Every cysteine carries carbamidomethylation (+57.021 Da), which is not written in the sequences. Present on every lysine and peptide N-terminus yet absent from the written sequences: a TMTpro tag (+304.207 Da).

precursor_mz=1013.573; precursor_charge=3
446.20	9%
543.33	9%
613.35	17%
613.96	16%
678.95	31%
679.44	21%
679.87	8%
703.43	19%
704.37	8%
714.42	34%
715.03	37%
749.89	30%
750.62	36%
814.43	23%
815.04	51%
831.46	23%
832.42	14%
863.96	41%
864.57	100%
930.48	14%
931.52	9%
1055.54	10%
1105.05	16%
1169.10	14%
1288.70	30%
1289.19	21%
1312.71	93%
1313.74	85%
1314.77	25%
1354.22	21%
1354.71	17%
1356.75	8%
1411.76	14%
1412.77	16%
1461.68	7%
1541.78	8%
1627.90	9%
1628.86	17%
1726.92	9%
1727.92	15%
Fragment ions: 446.20 y4 | 703.43 y7 | 831.46 y9 | 930.48 y10 | 1312.71 y14 | 1411.76 y15 | 543.33 b8 2+ | 1356.75 b11 | 678.95 b11 2+ | 714.42 b12 2+ | 749.89 b13 2+ | 1627.90 b14 | 1726.92 b15 | 863.96 b15 2+ | 1055.54 b19 2+ | 1105.05 b20 2+ | 1169.10 b22 2+ | 1354.22 b26 2+ | 814.43 b14 2+ or y9-NH3 | 704.37 y7 M+1 | 832.42 y9 M+1 | 931.52 y10 M+1 | 1313.74 y14 M+1 | 1412.77 y15 M+1
Call: TPVALDAISAIAAEVPDAVVGAGTVISAR
Match probability: 90%
Formula: C128[13C]7H229N33[15N]2O43
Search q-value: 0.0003
Protein match: 2-dehydro-3-deoxy-phosphogluconate aldolase (KY5_2357, A0A291Q7A1)
Location: 47-75
Protein's organism: Streptomyces formicae
Observed mass: 3037.697 Da
Order not shown by the fragments: T1-I8, S9-I11, P16-V19, G21-A22, G23-V25, S27-R29

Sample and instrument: This one is from Streptomyces formicae. Conditions of this sample: material: whole-cell biomass; medium: SFM agar; time: 5 days growth. The protease here was trypsin. Setup: Orbitrap Eclipse, CID. Fragment tolerance: 0.5 m/z.